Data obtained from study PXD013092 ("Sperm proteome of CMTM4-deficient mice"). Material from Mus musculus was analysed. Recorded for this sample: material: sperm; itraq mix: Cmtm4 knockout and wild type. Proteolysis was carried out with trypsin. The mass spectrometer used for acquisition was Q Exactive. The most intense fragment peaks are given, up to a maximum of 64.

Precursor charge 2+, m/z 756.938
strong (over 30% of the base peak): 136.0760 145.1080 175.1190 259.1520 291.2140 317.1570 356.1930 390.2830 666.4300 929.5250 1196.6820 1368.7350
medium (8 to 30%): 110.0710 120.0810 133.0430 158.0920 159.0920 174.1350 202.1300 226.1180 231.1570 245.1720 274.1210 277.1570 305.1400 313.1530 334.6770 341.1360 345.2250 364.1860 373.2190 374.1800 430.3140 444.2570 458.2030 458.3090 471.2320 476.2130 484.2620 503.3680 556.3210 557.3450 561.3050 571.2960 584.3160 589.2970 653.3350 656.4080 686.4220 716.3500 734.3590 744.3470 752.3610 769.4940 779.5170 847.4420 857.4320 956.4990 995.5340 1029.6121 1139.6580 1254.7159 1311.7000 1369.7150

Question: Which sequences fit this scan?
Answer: [iTRAQ4plex]-NPQSYLYLVK[iTRAQ4plex] [confident]

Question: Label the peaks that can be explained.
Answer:
- 291.2140: y1
- 390.2830: y2
- 503.3680: y3
- 666.4300: y4
- 779.5170: y5
- 1029.6121: y7
- 1254.7159: y9
- 259.1520: b1
- 484.2620: b3
- 571.2960: b4
- 734.3590: b5
- 847.4420: b6
- 1139.6580: y8-H2O
- 716.3500: b5-H2O
- 231.1570: a1
- 313.1530: internal PQS
- 364.1860: internal SYL
- 476.2130: internal PQSY
- 589.2970: internal PQSYL
- 752.3610: internal PQSYLY
- 136.0760: Imm-Y
- 145.1080: cleaved tag